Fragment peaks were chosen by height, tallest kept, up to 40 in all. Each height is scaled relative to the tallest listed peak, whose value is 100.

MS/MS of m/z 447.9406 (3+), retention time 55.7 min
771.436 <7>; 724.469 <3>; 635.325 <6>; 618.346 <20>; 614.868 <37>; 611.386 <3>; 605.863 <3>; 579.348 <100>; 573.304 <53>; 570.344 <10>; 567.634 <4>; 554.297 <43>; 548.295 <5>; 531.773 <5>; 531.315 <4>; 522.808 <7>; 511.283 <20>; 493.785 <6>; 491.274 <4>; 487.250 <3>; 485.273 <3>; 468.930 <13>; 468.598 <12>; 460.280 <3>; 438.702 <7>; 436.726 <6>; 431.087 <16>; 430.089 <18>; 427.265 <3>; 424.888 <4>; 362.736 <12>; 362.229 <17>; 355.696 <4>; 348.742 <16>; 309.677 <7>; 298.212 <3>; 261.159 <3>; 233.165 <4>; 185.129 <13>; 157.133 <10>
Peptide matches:
#1 IAIKQGLSAEIAK [secure, 99%]
Theoretical neutral mass: 1340.8028 Da
Intensity explained: 46%
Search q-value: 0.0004
Precursor neutral mass: 1340.800 Da
Labelled peaks:
157.13	a2
185.13	b2
298.21	b3
309.68	y6++
362.74	b7++
427.27	internal IKQG
460.28	y4
522.81	y10++
531.32	y5
570.34	y11-H2O++
579.35	y11++
605.86	y12-H2O++
611.39	b6
614.87	y12++
618.35	y6
724.47	b7

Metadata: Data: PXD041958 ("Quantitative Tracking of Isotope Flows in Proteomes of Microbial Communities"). Protease for the digest: trypsin. Recorded with CID fragmentation (instrument: LTQ Orbitrap Velos).